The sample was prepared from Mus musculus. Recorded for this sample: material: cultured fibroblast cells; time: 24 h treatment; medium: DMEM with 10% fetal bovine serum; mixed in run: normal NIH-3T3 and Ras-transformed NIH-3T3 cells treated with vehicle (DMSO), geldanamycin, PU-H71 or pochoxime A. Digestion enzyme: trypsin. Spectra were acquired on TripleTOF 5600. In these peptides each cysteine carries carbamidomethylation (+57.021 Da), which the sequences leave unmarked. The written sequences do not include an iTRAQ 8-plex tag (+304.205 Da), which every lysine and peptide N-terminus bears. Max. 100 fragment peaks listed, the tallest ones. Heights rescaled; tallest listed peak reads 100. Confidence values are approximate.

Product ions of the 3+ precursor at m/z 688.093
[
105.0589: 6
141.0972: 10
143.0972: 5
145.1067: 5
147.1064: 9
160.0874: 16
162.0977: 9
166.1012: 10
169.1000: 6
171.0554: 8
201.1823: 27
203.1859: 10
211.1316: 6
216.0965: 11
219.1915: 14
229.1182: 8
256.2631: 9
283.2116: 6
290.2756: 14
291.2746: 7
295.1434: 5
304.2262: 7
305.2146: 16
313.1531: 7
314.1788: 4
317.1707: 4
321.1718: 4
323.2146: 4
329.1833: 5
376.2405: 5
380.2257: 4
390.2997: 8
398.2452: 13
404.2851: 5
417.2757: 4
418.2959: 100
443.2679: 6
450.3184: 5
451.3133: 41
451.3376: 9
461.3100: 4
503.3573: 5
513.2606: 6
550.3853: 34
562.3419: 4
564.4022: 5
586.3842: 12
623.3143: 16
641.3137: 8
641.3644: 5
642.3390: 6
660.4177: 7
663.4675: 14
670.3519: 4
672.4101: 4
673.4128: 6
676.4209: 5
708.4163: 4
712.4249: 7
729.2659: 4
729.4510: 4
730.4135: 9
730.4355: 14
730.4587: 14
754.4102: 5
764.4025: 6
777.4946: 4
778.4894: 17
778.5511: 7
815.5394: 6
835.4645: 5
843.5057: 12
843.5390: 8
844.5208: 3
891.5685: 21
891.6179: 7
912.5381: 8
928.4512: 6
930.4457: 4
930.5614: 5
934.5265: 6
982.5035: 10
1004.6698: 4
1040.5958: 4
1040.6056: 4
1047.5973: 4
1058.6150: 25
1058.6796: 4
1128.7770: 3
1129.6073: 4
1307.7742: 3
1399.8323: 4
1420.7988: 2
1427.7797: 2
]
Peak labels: 216.10 (internal ASG), 329.18 (internal ISQ), 390.30 (a1), 418.30 (b1), 451.31 (y1), 550.39 (y2), 586.38 (b3), 663.47 (y3), 673.41 (b4), 712.42 (b5-H2O), 730.44 (b5), 778.49 (y4), 843.54 (b6), 891.57 (y5), 912.54 (b7-H2O), 930.56 (b7), 1004.67 (y6), 1040.61 (b8-H2O), 1058.62 (b8), 1399.83 (b11)
Interpretation: IPASGISQILDLVK, almost certain
Modifications: only the fixed ones | Formula: C80[13C]14H164N22[15N]2O26 | Monoisotopic mass: 2061.2659 Da | Cleavages seen: 12 of 13 | From protein: DNA primase large subunit (Prim2, P33610) | Location: 403-416 | Protein's organism: Mus musculus